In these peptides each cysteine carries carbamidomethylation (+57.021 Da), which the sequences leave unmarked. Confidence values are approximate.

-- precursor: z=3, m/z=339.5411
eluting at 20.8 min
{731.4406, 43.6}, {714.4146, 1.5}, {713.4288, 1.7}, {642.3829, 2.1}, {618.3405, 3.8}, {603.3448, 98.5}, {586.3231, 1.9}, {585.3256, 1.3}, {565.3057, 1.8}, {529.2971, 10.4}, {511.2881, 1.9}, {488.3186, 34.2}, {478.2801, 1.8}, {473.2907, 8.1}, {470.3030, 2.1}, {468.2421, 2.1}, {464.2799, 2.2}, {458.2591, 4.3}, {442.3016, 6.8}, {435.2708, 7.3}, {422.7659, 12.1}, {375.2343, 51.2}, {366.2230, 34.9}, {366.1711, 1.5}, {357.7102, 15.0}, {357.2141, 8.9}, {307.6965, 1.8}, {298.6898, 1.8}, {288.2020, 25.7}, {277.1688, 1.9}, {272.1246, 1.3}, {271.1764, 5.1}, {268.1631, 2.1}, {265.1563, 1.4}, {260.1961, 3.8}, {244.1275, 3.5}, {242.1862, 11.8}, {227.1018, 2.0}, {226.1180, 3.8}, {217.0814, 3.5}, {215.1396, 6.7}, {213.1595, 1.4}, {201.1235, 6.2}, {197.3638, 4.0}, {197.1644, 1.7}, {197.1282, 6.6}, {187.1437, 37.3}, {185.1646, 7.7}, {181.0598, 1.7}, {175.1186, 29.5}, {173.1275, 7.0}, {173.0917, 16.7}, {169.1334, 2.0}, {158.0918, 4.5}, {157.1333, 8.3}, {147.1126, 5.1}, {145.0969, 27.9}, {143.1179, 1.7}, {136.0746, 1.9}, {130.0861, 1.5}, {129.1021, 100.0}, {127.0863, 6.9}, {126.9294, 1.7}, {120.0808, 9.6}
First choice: ATLKDISLR
Estimated probability: 0.99
Modifications: none | Intensity explained: 72% | Bond coverage: 8 of 8 | Stretches of unproven order: none
Labelled peaks:
a2 145.10
y1-NH3 158.09
b2 173.09
internal IS-CO 173.13
y1 175.12
internal TL-CO 187.14
internal TL-H2O 197.13
internal IS 201.12
internal TL 215.14
internal LK 242.19
internal KD 244.13
b3-H2O 268.16
y2-NH3 271.18
y2 288.20
y6-H2O++ 357.21
y6-NH3++ 357.71
y6++ 366.22
y3 375.23
y7++ 422.77
internal TLKD 458.26
y8-H2O++ 464.28
y4-H2O 470.30
y8++ 473.29
y4 488.32
b5-H2O 511.29
b5 529.30
y5-NH3 586.32
y5 603.34
b6 642.38
y6-H2O 713.43
y6-NH3 714.41
y6 731.44

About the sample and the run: Enzyme used for proteolysis: trypsin. Tandem mass spectra were obtained by HCD.